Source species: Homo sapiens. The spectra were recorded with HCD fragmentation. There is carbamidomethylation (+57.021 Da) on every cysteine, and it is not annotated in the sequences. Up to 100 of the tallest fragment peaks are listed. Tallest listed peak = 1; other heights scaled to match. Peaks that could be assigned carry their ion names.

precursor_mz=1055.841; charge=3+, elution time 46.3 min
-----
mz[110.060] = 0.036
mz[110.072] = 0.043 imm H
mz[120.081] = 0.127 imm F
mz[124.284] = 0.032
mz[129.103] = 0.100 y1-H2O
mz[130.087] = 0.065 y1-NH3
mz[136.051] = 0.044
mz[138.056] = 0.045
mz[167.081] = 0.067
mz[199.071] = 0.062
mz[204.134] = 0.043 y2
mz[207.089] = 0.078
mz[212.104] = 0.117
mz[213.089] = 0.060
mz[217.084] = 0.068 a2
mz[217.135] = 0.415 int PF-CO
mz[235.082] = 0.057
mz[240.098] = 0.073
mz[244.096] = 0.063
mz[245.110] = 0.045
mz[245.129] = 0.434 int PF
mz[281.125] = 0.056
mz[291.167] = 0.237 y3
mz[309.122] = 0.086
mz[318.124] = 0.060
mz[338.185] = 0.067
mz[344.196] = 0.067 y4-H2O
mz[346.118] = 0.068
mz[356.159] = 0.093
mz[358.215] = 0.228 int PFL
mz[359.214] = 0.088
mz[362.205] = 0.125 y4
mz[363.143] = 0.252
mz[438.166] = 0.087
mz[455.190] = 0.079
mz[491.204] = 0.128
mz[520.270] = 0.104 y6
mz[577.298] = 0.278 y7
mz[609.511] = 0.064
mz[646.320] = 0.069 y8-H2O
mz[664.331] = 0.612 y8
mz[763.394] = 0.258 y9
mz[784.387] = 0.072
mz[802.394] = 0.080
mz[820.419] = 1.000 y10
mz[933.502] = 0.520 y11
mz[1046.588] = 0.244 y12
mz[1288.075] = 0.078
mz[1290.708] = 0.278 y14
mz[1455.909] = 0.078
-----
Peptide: EDCESPAPEADRPHQRPFLIGVSGGTASGK (confidence 90%)
Formula: C133H209N41O47S; Monoisotopic mass: 3164.4945 Da; Bonds covered: 11 of 29; Taxon: Homo sapiens; Observed mass: 3164.501 Da; Order not shown by the fragments: E1-R16, P17-F18, G25-T26, G29-K30